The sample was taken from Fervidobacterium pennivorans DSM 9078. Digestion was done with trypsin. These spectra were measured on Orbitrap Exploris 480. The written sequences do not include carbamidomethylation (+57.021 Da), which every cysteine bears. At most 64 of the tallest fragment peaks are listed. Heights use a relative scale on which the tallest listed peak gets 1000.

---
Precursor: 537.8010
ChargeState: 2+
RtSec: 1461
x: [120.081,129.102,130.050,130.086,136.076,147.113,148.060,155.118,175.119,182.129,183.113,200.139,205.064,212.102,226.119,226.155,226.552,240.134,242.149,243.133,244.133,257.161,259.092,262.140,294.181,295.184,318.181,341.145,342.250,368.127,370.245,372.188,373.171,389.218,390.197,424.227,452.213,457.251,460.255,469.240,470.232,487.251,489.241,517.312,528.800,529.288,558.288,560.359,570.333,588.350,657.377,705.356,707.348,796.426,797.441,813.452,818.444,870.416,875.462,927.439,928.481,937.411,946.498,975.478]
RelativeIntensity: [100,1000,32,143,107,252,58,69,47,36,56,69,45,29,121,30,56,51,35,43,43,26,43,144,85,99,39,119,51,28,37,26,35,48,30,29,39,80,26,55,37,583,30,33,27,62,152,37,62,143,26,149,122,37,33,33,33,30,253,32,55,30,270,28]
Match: KAGLFAPQDK - very strong
Modified residues: none; Calculated monoisotopic mass: 1073.5869 Da; Explained intensity: 74%; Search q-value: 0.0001; Protein match: HD-GYP domain-containing protein (Ferpe_0945, H9UC12); Measured neutral mass: 1073.587 Da
Peak annotations:
  120.081 Imm-F
  129.102 y1-H2O
  130.086 y1-NH3
  147.113 y1
  182.129 b2-H2O
  183.113 b2-NH3
  200.139 b2
  226.119 int(PQ)
  240.134 b3-NH3
  242.149 int(AGL)
  257.161 b3
  262.140 y2
  318.181 int(GLF)
  341.145 int(PQD)
  342.250 a4
  370.245 b4
  372.188 y3-H2O
  373.171 y3-NH3
  389.218 int(AGLF)
  390.197 y3
  469.240 y4-H2O
  487.251 y4
  517.312 b5
  528.800 precursor-H2O++
  529.288 precursor-NH3++
  558.288 y5
  560.359 a6
  588.350 b6
  705.356 y6
  818.444 y7
  875.462 y8
  928.481 b9
  946.498 y9